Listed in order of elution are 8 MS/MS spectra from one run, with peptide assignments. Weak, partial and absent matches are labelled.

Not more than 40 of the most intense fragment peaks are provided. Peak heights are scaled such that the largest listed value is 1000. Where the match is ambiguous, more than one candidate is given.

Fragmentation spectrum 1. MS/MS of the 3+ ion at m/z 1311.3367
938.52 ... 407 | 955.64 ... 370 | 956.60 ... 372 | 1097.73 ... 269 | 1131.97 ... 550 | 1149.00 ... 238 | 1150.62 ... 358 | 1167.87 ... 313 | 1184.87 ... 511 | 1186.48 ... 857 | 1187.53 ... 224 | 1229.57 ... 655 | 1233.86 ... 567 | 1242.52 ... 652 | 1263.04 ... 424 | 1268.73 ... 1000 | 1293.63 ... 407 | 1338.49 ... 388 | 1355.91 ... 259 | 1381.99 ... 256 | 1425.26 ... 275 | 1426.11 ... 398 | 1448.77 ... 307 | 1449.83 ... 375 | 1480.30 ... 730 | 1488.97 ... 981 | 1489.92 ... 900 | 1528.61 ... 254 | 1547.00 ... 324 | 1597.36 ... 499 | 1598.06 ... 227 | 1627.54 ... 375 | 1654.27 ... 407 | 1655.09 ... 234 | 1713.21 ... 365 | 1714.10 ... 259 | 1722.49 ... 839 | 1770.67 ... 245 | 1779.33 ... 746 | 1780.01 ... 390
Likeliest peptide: EVFIHLTDKSETIRPELSN[+0.9840]ASDKVASASSLSQDEVK
Match probability: 75%
Observed mass: 3930.988 Da
Annotated peaks:
938.52 ... 407 [?] | 955.64 ... 370 [b8] | 956.60 ... 372 [?] | 1097.73 ... 269 [?] | 1131.97 ... 550 [y22 2+] | 1149.00 ... 238 [?] | 1150.62 ... 358 [y11] | 1167.87 ... 313 [?] | 1184.87 ... 511 [?] | 1186.48 ... 857 [y33 3+] | 1187.53 ... 224 [?] | 1229.57 ... 655 [?] | 1233.86 ... 567 [?] | 1242.52 ... 652 [b22 2+] | 1263.04 ... 424 [?] | 1268.73 ... 1000 [?] | 1293.63 ... 407 [?] | 1338.49 ... 388 [?] | 1355.91 ... 259 [b24 2+] | 1381.99 ... 256 [y26 2+] | 1425.26 ... 275 [y27 2+] | 1426.11 ... 398 [?] | 1448.77 ... 307 [y14] | 1449.83 ... 375 [?] | 1480.30 ... 730 [?] | 1488.97 ... 981 [?] | 1489.92 ... 900 [?] | 1528.61 ... 254 [?] | 1547.00 ... 324 [y29 2+] | 1597.36 ... 499 [y30 2+] | 1598.06 ... 227 [?] | 1627.54 ... 375 [?] | 1654.27 ... 407 [y31 2+] | 1655.09 ... 234 [?] | 1713.21 ... 365 [?] | 1714.10 ... 259 [?] | 1722.49 ... 839 [y32 2+] | 1770.67 ... 245 [?] | 1779.33 ... 746 [b33 2+ or y33 2+] | 1780.01 ... 390 [?]

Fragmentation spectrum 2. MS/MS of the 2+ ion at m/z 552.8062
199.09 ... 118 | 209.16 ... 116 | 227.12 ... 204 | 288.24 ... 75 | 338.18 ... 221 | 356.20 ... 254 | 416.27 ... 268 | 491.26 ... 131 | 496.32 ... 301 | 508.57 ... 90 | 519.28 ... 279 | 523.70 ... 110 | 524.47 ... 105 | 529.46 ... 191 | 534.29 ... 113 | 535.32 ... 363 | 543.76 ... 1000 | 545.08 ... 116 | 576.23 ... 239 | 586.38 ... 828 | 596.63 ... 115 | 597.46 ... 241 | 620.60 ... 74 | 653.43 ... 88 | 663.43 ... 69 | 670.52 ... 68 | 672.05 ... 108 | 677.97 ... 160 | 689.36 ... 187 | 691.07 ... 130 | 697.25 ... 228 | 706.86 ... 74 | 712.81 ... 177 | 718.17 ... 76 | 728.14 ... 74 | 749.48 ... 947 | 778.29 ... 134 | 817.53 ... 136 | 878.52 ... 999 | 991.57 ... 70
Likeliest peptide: no confident match
Observed mass: 1103.598 Da

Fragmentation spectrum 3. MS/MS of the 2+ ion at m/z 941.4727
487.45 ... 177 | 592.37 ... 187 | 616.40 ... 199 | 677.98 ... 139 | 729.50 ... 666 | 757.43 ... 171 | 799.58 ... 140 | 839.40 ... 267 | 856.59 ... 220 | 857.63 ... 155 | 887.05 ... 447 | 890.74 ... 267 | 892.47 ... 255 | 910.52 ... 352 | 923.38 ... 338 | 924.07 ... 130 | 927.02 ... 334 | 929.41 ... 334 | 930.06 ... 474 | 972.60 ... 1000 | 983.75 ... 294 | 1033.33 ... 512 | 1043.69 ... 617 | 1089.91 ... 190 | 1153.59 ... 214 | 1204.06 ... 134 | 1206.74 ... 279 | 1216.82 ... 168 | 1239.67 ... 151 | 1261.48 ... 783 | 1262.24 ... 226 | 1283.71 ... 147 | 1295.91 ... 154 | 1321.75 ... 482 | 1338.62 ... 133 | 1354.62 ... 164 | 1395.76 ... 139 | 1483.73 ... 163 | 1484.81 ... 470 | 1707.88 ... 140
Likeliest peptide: AVNLYDYAN[+0.9840]QLEQALR
Match probability: 90%
Could also be: AVNLYDYANQ[+0.9840]LEQALR, 5%
Intensity explained: 48%
Cleavages seen: 11 of 15
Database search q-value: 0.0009
Source protein: UPF0342 protein NWMN_1737 (NWMN_1737, A6QI27)
Observed mass: 1880.931 Da
Annotated peaks for the first candidate:
487.45 ... 177 [y4] | 592.37 ... 187 [?] | 616.40 ... 199 [y5] | 677.98 ... 139 [?] | 729.50 ... 666 [y6] | 757.43 ... 171 [?] | 799.58 ... 140 [y13 2+] | 839.40 ... 267 [b7] | 856.59 ... 220 [y14 2+] | 857.63 ... 155 [?] | 887.05 ... 447 [?] | 890.74 ... 267 [?] | 892.47 ... 255 [b8-H2O] | 910.52 ... 352 [b8] | 923.38 ... 338 [?] | 924.07 ... 130 [?] | 927.02 ... 334 [?] | 929.41 ... 334 [?] | 930.06 ... 474 [?] | 972.60 ... 1000 [y8] | 983.75 ... 294 [?] | 1033.33 ... 512 [?] | 1043.69 ... 617 [y9] | 1089.91 ... 190 [?] | 1153.59 ... 214 [b10] | 1204.06 ... 134 [?] | 1206.74 ... 279 [y10] | 1216.82 ... 168 [?] | 1239.67 ... 151 [?] | 1261.48 ... 783 [?] | 1262.24 ... 226 [?] | 1283.71 ... 147 [?] | 1295.91 ... 154 [?] | 1321.75 ... 482 [y11] | 1338.62 ... 133 [?] | 1354.62 ... 164 [?] | 1395.76 ... 139 [b12] | 1483.73 ... 163 [?] | 1484.81 ... 470 [y12] | 1707.88 ... 140 [b15]

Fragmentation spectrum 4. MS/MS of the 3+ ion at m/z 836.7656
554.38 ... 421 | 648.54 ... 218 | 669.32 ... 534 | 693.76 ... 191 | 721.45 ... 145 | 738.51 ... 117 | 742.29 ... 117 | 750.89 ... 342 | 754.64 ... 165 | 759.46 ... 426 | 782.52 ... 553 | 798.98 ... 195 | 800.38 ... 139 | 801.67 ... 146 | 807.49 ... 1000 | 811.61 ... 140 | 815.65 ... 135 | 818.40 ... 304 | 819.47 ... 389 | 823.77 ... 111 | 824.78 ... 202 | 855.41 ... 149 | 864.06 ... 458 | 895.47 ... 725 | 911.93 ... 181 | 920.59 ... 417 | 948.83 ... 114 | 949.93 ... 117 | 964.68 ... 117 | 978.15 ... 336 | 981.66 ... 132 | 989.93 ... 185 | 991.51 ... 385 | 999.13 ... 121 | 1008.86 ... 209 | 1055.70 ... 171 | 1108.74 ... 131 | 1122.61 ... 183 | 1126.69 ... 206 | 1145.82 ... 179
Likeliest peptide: [+57.0215]-IKDAYDNNPGLQNLLLDPYFK
Match probability: 30%
Observed mass: 2507.275 Da
Annotated peaks:
554.38 ... 421 [y4] | 648.54 ... 218 [b5] | 669.32 ... 534 [y5] | 693.76 ... 191 [b12 2+] | 721.45 ... 145 [?] | 738.51 ... 117 [?] | 742.29 ... 117 [?] | 750.89 ... 342 [b13 2+] | 754.64 ... 165 [?] | 759.46 ... 426 [y13 2+] | 782.52 ... 553 [y6] | 798.98 ... 195 [?] | 800.38 ... 139 [?] | 801.67 ... 146 [?] | 807.49 ... 1000 [b14 2+] | 811.61 ... 140 [?] | 815.65 ... 135 [?] | 818.40 ... 304 [?] | 819.47 ... 389 [?] | 823.77 ... 111 [?] | 824.78 ... 202 [?] | 855.41 ... 149 [?] | 864.06 ... 458 [b15 2+] | 895.47 ... 725 [y7] | 911.93 ... 181 [?] | 920.59 ... 417 [b16 2+] | 948.83 ... 114 [?] | 949.93 ... 117 [?] | 964.68 ... 117 [?] | 978.15 ... 336 [b17 2+] | 981.66 ... 132 [?] | 989.93 ... 185 [?] | 991.51 ... 385 [b8] | 999.13 ... 121 [?] | 1008.86 ... 209 [y8] | 1055.70 ... 171 [?] | 1108.74 ... 131 [?] | 1122.61 ... 183 [y9] | 1126.69 ... 206 [?] | 1145.82 ... 179 [?]

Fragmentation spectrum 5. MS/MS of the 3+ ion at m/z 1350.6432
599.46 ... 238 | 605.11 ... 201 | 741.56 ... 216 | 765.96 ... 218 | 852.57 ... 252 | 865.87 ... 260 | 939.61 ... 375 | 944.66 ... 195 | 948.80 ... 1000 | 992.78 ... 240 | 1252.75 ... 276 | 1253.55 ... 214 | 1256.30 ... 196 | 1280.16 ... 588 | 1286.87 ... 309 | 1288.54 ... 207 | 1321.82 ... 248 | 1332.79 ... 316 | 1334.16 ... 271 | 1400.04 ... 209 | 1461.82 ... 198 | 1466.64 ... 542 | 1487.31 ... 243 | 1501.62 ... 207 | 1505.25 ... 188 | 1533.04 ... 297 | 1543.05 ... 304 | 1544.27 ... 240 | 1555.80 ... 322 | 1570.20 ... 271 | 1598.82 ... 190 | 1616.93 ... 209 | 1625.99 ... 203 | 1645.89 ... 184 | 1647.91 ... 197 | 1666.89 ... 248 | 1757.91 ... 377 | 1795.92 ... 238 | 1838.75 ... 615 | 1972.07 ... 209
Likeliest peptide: ESNGQVNAYNPSGASGLFQTMPGWGPTNTVDQQINAAVK with an M+1 precursor
Match probability: 30%
Could also be: ESNGQVNAYN[+0.9840]PSGASGLFQTMPGWGPTNTVDQQINAAVK, 10%; ESN[+0.9840]GQVNAYNPSGASGLFQTMPGWGPTNTVDQQINAAVK, 5%
Observed mass: 4048.908 Da (M+1 peak)
Annotated peaks for the first candidate:
599.46 ... 238 [?] | 605.11 ... 201 [?] | 741.56 ... 216 [?] | 765.96 ... 218 [?] | 852.57 ... 252 [?] | 865.87 ... 260 [?] | 939.61 ... 375 [?] | 944.66 ... 195 [?] | 948.80 ... 1000 [y18 2+] | 992.78 ... 240 [?] | 1252.75 ... 276 [?] | 1253.55 ... 214 [?] | 1256.30 ... 196 [?] | 1280.16 ... 588 [?] | 1286.87 ... 309 [y24 2+] | 1288.54 ... 207 [?] | 1321.82 ... 248 [y25-H2O 2+] | 1332.79 ... 316 [?] | 1334.16 ... 271 [?] | 1400.04 ... 209 [?] | 1461.82 ... 198 [?] | 1466.64 ... 542 [?] | 1487.31 ... 243 [?] | 1501.62 ... 207 [?] | 1505.25 ... 188 [?] | 1533.04 ... 297 [?] | 1543.05 ... 304 [?] | 1544.27 ... 240 [?] | 1555.80 ... 322 [y15] | 1570.20 ... 271 [?] | 1598.82 ... 190 [?] | 1616.93 ... 209 [?] | 1625.99 ... 203 [?] | 1645.89 ... 184 [?] | 1647.91 ... 197 [?] | 1666.89 ... 248 [?] | 1757.91 ... 377 [?] | 1795.92 ... 238 [?] | 1838.75 ... 615 [?] | 1972.07 ... 209 [?]

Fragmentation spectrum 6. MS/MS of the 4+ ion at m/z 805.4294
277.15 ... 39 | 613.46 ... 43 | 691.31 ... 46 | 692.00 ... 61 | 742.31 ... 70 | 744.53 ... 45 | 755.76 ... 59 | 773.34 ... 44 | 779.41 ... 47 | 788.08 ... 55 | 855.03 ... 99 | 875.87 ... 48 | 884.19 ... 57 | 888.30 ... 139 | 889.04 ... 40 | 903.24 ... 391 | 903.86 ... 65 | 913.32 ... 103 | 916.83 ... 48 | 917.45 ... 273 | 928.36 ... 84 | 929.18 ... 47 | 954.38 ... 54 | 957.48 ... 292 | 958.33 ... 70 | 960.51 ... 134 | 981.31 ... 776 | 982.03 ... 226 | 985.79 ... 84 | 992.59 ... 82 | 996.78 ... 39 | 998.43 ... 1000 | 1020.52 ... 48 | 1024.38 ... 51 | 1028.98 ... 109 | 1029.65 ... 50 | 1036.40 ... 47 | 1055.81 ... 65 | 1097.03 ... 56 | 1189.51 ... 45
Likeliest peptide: K[+8.0142]LINESGIDLASNFDNR[+10.0083]PFIDVFLEPTK[+8.0142]
Match probability: 70%
Observed mass: 3217.688 Da
Annotated peaks:
277.15 ... 39 [?] | 613.46 ... 43 [?] | 691.31 ... 46 [?] | 692.00 ... 61 [?] | 742.31 ... 70 [y6] | 744.53 ... 45 [?] | 755.76 ... 59 [?] | 773.34 ... 44 [?] | 779.41 ... 47 [?] | 788.08 ... 55 [?] | 855.03 ... 99 [y14 2+] | 875.87 ... 48 [?] | 884.19 ... 57 [?] | 888.30 ... 139 [?] | 889.04 ... 40 [?] | 903.24 ... 391 [?] | 903.86 ... 65 [?] | 913.32 ... 103 [b24 3+] | 916.83 ... 48 [?] | 917.45 ... 273 [?] | 928.36 ... 84 [y15 2+] | 929.18 ... 47 [?] | 954.38 ... 54 [?] | 957.48 ... 292 [?] | 958.33 ... 70 [?] | 960.51 ... 134 [b9-H2O] | 981.31 ... 776 [?] | 982.03 ... 226 [?] | 985.79 ... 84 [y16 2+] | 992.59 ... 82 [?] | 996.78 ... 39 [?] | 998.43 ... 1000 [?] | 1020.52 ... 48 [?] | 1024.38 ... 51 [?] | 1028.98 ... 109 [y17 2+] | 1029.65 ... 50 [?] | 1036.40 ... 47 [?] | 1055.81 ... 65 [?] | 1097.03 ... 56 [?] | 1189.51 ... 45 [b21 2+]

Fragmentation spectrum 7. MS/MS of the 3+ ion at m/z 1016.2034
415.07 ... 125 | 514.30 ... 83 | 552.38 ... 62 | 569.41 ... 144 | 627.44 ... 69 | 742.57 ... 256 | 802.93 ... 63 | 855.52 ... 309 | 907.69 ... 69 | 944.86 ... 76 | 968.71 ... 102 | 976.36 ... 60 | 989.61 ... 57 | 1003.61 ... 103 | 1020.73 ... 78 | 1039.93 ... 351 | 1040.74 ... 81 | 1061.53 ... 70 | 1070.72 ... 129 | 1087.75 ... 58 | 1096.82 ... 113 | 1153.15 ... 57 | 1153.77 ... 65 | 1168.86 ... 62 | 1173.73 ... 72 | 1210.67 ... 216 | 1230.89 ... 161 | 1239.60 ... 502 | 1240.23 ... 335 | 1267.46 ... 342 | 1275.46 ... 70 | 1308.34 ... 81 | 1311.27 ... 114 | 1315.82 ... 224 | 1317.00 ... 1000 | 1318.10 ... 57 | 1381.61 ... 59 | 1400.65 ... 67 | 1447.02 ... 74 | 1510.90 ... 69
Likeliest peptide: LQANAAPIQLPIGAEDEFEAIIDLVEMK[+8.0142]
Match probability: 99%
Intensity explained: 79%
Cleavages seen: 15 of 27
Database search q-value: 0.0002
Source protein: Elongation factor G (fusA, A6QEJ9)
Observed mass: 3045.588 Da
Annotated peaks:
415.07 ... 125 [y3] | 514.30 ... 83 [y4] | 552.38 ... 62 [b6-NH3] | 569.41 ... 144 [b6] | 627.44 ... 69 [y5] | 742.57 ... 256 [y6] | 802.93 ... 63 [?] | 855.52 ... 309 [y7] | 907.69 ... 69 [b9] | 944.86 ... 76 [?] | 968.71 ... 102 [y8] | 976.36 ... 60 [?] | 989.61 ... 57 [?] | 1003.61 ... 103 [b10-NH3] | 1020.73 ... 78 [b10] | 1039.93 ... 351 [y9 or b20 2+] | 1040.74 ... 81 [?] | 1061.53 ... 70 [?] | 1070.72 ... 129 [y19 2+] | 1087.75 ... 58 [b21-H2O 2+] | 1096.82 ... 113 [b21 2+] | 1153.15 ... 57 [b22 2+] | 1153.77 ... 65 [?] | 1168.86 ... 62 [y10] | 1173.73 ... 72 [?] | 1210.67 ... 216 [b23 2+] | 1230.89 ... 161 [b12] | 1239.60 ... 502 [y22 2+] | 1240.23 ... 335 [?] | 1267.46 ... 342 [b24 2+] | 1275.46 ... 70 [y23 2+] | 1308.34 ... 81 [?] | 1311.27 ... 114 [?] | 1315.82 ... 224 [y11] | 1317.00 ... 1000 [b25 2+] | 1318.10 ... 57 [?] | 1381.61 ... 59 [b26 2+] | 1400.65 ... 67 [?] | 1447.02 ... 74 [b27 2+] | 1510.90 ... 69 [?]

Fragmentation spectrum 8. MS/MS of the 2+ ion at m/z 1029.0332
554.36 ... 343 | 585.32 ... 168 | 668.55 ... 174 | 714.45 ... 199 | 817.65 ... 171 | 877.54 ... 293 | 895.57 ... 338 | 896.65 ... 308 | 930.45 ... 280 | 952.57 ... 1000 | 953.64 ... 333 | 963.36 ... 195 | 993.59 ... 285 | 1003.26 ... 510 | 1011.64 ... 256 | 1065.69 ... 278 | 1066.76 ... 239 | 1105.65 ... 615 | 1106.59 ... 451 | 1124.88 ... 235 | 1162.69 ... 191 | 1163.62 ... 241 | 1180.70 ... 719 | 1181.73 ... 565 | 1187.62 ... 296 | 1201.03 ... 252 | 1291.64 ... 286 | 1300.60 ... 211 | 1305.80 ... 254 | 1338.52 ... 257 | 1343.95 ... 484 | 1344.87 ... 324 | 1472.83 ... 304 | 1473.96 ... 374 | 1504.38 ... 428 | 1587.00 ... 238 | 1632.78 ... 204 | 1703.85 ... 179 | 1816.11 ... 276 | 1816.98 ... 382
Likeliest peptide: DLQDIEYDLGDLLQAISK[+8.0142]
Match probability: 90%
Intensity explained: 59%
Cleavages seen: 8 of 17
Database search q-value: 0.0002
Source protein: tRNA-2-methylthio-N(6)-dimethylallyladenosine synthase (miaB, A6QGJ1)
Observed mass: 2056.052 Da
Annotated peaks:
554.36 ... 343 [y5] | 585.32 ... 168 [b5] | 668.55 ... 174 [?] | 714.45 ... 199 [b6] | 817.65 ... 171 [?] | 877.54 ... 293 [b7 or y8-H2O] | 895.57 ... 338 [y8] | 896.65 ... 308 [?] | 930.45 ... 280 [?] | 952.57 ... 1000 [y9] | 953.64 ... 333 [y9 M+1] | 963.36 ... 195 [?] | 993.59 ... 285 [?] | 1003.26 ... 510 [?] | 1011.64 ... 256 [?] | 1065.69 ... 278 [y10] | 1066.76 ... 239 [y10 M+1] | 1105.65 ... 615 [b9] | 1106.59 ... 451 [b9 M+1] | 1124.88 ... 235 [?] | 1162.69 ... 191 [y11-H2O or b10] | 1163.62 ... 241 [y11-NH3] | 1180.70 ... 719 [y11] | 1181.73 ... 565 [y11 M+1] | 1187.62 ... 296 [?] | 1201.03 ... 252 [?] | 1291.64 ... 286 [?] | 1300.60 ... 211 [?] | 1305.80 ... 254 [?] | 1338.52 ... 257 [?] | 1343.95 ... 484 [y12] | 1344.87 ... 324 [y12 M+1] | 1472.83 ... 304 [y13] | 1473.96 ... 374 [?] | 1504.38 ... 428 [?] | 1587.00 ... 238 [?] | 1632.78 ... 204 [?] | 1703.85 ... 179 [?] | 1816.11 ... 276 [b16] | 1816.98 ... 382 [b16 M+1]

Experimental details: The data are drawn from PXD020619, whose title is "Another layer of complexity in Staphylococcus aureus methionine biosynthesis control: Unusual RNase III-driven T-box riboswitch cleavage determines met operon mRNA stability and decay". Sample: Staphylococcus aureus subsp. aureus str. Newman. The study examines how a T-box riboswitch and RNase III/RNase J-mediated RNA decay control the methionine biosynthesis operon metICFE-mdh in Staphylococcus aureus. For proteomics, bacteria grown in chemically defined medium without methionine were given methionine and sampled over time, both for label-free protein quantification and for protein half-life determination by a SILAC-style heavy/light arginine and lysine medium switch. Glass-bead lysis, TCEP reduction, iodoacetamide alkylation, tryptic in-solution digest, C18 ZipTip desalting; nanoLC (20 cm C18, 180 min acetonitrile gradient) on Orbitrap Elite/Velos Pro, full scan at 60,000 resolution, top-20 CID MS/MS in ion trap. Proteins were subjected to digestion with trypsin. These are CID spectra. Fragment masses are of low resolution, good to about 0.5 m/z.